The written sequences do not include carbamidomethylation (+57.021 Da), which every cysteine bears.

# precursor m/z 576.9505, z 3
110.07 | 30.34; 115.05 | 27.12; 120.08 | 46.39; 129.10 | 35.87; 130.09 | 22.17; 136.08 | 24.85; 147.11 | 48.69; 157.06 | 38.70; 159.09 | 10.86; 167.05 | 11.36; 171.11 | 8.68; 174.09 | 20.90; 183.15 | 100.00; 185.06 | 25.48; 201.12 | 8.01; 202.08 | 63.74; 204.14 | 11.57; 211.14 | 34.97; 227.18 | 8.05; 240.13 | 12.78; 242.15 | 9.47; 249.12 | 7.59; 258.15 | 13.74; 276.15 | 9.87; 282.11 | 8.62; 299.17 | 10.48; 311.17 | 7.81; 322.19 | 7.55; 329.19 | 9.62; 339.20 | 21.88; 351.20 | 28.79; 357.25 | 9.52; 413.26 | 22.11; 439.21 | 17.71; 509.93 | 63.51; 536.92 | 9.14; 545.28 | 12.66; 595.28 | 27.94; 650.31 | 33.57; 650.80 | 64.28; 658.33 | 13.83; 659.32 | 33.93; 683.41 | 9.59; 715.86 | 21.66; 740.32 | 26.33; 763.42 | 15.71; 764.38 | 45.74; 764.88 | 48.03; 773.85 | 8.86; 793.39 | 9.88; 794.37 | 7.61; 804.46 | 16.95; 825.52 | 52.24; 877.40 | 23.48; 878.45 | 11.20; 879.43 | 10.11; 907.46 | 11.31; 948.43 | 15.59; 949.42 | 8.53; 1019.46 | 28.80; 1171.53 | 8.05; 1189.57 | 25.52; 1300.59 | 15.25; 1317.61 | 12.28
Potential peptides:
* SNPIQGLAAHWDYEK | confident
Molecular formula: C78H113N21O24
Calculated mass: 1727.8267 Da
Error: +1.7 ppm
Intensity explained: 70%
Organism: Mus musculus
Measured neutral mass: 1727.830 Da
Ions assigned: 110.07 immonium H, 129.10 y1-H2O, 130.09 y1-NH3, 136.08 immonium Y, 147.11 y1, 159.09 immonium W, 171.11 int(GL), 174.09 a2, 183.15 int(PI-CO), 185.06 b2-NH3, 202.08 b2, 211.14 int(PI), 242.15 int(IQ), 258.15 y2-H2O, 276.15 y2, 282.11 b3-NH3, 299.17 int(IQG), 339.20 int(PIQ), 439.21 y3, 509.93 y13+++, 595.28 y10++, 650.31 y11-H2O++, 650.80 y11-NH3++, 659.32 y11++, 715.86 y12++, 740.32 y5, 763.42 b8-H2O, 764.38 y13++, 764.88 y13++ M+1, 877.40 y6, 948.43 y7, 1019.46 y8, 1171.53 y10-H2O, 1189.57 y10, 1300.59 y11-NH3, 1317.61 y11

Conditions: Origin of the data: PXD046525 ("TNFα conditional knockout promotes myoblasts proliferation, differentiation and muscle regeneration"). The biological source of the sample is Mus musculus. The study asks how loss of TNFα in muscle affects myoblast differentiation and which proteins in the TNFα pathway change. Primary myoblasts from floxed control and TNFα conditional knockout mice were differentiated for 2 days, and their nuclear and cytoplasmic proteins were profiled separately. Sample details: material: primary myoblasts; genotype: floxed control (Tnf flox); time: 2 days differentiation; extract: nuclear protein fraction. Digestion: trypsin. Instrument used: Orbitrap Exploris 480. Fragmentation used: HCD.